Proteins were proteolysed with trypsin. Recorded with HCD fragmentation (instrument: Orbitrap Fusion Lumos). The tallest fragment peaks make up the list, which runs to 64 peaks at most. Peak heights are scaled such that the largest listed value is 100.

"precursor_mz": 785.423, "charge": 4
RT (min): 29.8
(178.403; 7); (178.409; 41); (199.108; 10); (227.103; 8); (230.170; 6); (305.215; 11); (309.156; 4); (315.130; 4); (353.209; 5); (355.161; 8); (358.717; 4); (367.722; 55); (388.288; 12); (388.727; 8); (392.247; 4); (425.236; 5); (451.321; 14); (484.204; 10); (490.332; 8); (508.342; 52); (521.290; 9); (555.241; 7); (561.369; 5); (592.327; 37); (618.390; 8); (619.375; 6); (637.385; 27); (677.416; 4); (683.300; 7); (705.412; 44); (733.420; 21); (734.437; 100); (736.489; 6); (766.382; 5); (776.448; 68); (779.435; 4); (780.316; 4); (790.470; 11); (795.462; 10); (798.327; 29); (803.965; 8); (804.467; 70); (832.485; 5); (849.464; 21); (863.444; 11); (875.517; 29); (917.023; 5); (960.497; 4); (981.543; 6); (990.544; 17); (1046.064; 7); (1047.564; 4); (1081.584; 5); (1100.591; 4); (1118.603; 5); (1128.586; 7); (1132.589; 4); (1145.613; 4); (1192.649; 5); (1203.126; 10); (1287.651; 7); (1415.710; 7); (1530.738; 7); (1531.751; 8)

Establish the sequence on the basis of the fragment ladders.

The neutral mass calculated from the precursor m/z 785.423 and charge 4+ is 3137.663 Da.

y fragments, read from the C-terminus, starting with one water and one proton (19.018):
y1 451.321: +432.303 = K(+304.21)
y2 508.342: +57.021 = G
y3 637.385: +129.043 = E
y4 734.437: +97.052 = P
y5 849.464: +115.027 = D
y ion 1531.751: +682.287 = a stretch that the mass alone does not identify
From the final y ion to the whole peptide (MH+): 1606.92 = a stretch that the mass alone does not identify

b-ion series, N-terminus onward, starting at 1.007 (a proton):
b1 392.247: +391.240 = S with the terminal +304.21
b2 521.290: +129.043 = E
b3 592.327: +71.037 = A
b4 705.412: +113.085 = L/I
b5 776.448: +71.036 = A
b6 875.517: +99.069 = V
b7 990.544: +115.027 = D
b8 1047.564: +57.020 = G
b9 1118.603: +71.039 = A

Given the precursor mass, the b ion at 1118.603 and the y ion at 1531.751 break bonds that are 489.32 apart: maybe G + K(+304.21); order not shown

Together the steps give [+304.2071]-SEALAVDGA<489.32><682.287>DPEGK[+304.2071], with each open stretch written as its mass. L = Leu or Ile.

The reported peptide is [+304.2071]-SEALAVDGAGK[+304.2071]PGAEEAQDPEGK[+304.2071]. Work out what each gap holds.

489.32 = GK[+304.2071] (calculated 489.324)
682.287 = PGAEEAQ (calculated 682.292)
Total: 3137.666 Da calculated, 3137.663 Da from the precursor.

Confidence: almost certain
What each peak is: 734.44: y4, 804.47: b11^2, 776.45: b5, 367.72: y4^2, 508.34: y2, 705.41: b4, 592.33: b3, 875.52: b6, 637.39: y3, 849.46: y5, 990.54: b7, 451.32: y1, 305.22: intact tag, 1203.13: b19^2, 199.11: PE-CO internal, 484.20: PGAEE internal, 795.46: b11-H2O^2, 521.29: b2, 1531.75: y12, 490.33: y2-H2O, 355.16: PGAE internal, 227.10: PE internal, 618.39: GAGK[+304.2071] internal, 1046.06: b16^2, 555.24: PGAEEA internal, 619.38: y3-H2O, 981.54: b15^2, 917.02: b14^2, 425.24: y5^2, 1118.60: b9, 1081.58: b17^2, 766.38: y12^2, 561.37: AGK[+304.2071] internal, 1047.56: b8, 358.72: y4-H2O^2, 960.50: y6-NH3, 1145.61: b18^2, 392.25: b1, 1132.59: y17^2, 677.42: a4, 315.13: AQD internal, 1100.59: b9-H2O